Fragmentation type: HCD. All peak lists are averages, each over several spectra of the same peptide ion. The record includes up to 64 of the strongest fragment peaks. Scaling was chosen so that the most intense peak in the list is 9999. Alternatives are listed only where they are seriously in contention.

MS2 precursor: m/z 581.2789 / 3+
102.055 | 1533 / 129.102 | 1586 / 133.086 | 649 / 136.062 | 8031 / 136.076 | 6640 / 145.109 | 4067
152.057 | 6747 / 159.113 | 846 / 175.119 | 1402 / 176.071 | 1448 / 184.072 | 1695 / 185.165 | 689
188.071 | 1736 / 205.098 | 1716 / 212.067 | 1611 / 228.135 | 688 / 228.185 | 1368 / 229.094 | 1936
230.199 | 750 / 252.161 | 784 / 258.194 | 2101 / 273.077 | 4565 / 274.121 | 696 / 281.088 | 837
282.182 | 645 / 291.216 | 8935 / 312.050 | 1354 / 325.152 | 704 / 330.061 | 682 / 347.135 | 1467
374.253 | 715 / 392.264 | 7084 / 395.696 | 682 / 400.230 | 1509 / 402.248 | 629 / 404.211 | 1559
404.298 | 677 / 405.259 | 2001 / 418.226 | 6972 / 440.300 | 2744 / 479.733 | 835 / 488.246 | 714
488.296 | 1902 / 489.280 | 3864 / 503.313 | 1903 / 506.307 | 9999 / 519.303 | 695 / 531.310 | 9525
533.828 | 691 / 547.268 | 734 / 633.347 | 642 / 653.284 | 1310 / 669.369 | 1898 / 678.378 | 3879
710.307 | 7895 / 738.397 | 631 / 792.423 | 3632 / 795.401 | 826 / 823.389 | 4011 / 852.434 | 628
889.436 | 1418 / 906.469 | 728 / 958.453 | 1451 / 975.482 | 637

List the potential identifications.
[iTRAQ4plex]-IC[Carbamidomethyl]IFNNS[Phospho]YNTK[iTRAQ4plex]
Probability: 99%

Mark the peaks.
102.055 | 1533 ? / 129.102 | 1586 ? / 133.086 | 649 ? / 136.062 | 8031 ? / 136.076 | 6640 imm Y / 145.109 | 4067 whole tag
152.057 | 6747 ? / 159.113 | 846 ? / 175.119 | 1402 ? / 176.071 | 1448 ? / 184.072 | 1695 ? / 185.165 | 689 ?
188.071 | 1736 ? / 205.098 | 1716 ? / 212.067 | 1611 ? / 228.135 | 688 ? / 228.185 | 1368 ? / 229.094 | 1936 int. NN
230.199 | 750 a1 / 252.161 | 784 ? / 258.194 | 2101 b1 / 273.077 | 4565 ? / 274.121 | 696 int. C[Carbamidomethyl]I / 281.088 | 837 ?
282.182 | 645 ? / 291.216 | 8935 y1 / 312.050 | 1354 ? / 325.152 | 704 ? / 330.061 | 682 ? / 347.135 | 1467 ?
374.253 | 715 y2-H2O / 392.264 | 7084 y2 / 395.696 | 682 ? / 400.230 | 1509 ? / 402.248 | 629 ? / 404.211 | 1559 ?
404.298 | 677 ? / 405.259 | 2001 ? / 418.226 | 6972 b2 / 440.300 | 2744 ? / 479.733 | 835 ? / 488.246 | 714 ?
488.296 | 1902 y3-H2O / 489.280 | 3864 y3-NH3 / 503.313 | 1903 a3 / 506.307 | 9999 y3 / 519.303 | 695 ? / 531.310 | 9525 b3
533.828 | 691 ? / 547.268 | 734 ? / 633.347 | 642 ? / 653.284 | 1310 ? / 669.369 | 1898 y4 / 678.378 | 3879 b4
710.307 | 7895 ? / 738.397 | 631 y5-H3PO4 / 792.423 | 3632 b5 / 795.401 | 826 ? / 823.389 | 4011 ? / 852.434 | 628 y6-H3PO4
889.436 | 1418 b6-NH3 / 906.469 | 728 b6 / 958.453 | 1451 ? / 975.482 | 637 b7-H3PO4

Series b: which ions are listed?
b1, b2, b3, b4, b5 and b6.

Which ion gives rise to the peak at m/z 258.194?
m/z 258.194 is due to b1, that is, the first residue (I), charge 1+.